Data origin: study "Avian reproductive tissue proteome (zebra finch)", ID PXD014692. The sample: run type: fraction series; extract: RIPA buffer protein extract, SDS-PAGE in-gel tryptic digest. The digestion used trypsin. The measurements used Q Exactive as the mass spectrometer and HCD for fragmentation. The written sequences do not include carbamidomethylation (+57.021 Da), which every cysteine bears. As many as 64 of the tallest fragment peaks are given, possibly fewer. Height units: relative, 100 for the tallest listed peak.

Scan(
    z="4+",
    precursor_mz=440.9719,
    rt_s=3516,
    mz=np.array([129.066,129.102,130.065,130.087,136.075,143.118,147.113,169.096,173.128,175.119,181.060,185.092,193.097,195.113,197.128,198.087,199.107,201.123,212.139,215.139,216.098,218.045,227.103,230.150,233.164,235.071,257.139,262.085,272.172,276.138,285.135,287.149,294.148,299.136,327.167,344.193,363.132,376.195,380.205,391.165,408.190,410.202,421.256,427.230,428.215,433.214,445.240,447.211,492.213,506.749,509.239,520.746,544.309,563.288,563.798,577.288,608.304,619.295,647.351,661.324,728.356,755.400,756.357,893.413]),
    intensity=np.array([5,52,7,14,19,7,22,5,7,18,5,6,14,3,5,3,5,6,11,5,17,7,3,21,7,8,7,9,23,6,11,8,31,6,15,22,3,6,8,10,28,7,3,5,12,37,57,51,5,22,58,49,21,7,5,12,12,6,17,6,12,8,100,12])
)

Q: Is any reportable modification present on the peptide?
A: Yes. Mods: oxidation on M12.

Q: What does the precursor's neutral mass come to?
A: (m/z − 1.00728) × 4 = 1759.858 Da.

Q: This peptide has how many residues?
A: The peptide has 13 residues.

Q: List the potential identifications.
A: FREWHHFLVTNM(+15.99)K, 0.99

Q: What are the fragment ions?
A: 129.102 is y1-18; 130.087 is y1-17; 147.113 is y1; 173.128 is int. VT-28; 198.087 is int. TN-18; 201.123 is int. VT; 216.098 is int. TN; 230.150 is y2-64; 257.139 is int. HF-28; 262.085 is int. NM(+15.99); 276.138 is y2-18; 285.135 is int. HF; 287.149 is b2-17; 294.148 is y2; 344.193 is y3-64; 363.132 is int. TNM(+15.99); 391.165 is y3-17; 408.190 is y3; 433.214 is b3; 445.240 is y4-64; 447.211 is b6(2+); 492.213 is y4-17; 509.239 is y4; 520.746 is b7(2+); 544.309 is y5-64; 577.288 is b8(2+); 608.304 is y5; 619.295 is b4; 756.357 is b5; 893.413 is b6